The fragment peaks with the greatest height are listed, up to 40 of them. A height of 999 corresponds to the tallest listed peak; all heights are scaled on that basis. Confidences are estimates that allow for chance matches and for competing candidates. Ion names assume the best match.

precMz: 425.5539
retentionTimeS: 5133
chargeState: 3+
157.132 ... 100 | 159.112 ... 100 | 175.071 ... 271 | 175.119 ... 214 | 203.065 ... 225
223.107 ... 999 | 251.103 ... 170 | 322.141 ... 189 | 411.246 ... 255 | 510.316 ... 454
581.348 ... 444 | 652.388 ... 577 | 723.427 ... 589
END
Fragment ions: 175.119 = y1 +R, 411.246 = y3 +VH, 510.316 = y4 +V, 581.348 = y5 +A, 652.388 = y6 +A, 723.427 = y7 +A, 203.065 = b2 +DS, 175.071 = a2, 223.107 = internal SY-28, 251.103 = internal SY, 322.141 = internal SYA
Rank 1: DSVSYAAAVVHR, probability 99%
Modified residues: none | Molecular formula: C55H87N17O18 | Monoisotopic mass: 1273.6415 Da | Error: -1.3 ppm | Explained intensity: 96% | Measured neutral mass: 1273.640 Da

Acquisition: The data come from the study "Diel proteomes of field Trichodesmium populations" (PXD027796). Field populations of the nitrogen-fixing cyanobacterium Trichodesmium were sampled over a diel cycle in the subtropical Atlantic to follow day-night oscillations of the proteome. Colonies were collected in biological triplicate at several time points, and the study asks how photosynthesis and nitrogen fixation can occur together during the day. Experimental condition: organism: Trichodesmium; material: colonies of mixed morphology; setting: open ocean surface, subtropical Atlantic; extract: SDS protein extract, tryptic digest. Proteins were digested with trypsin. Note that the instrument was Q Exactive HF.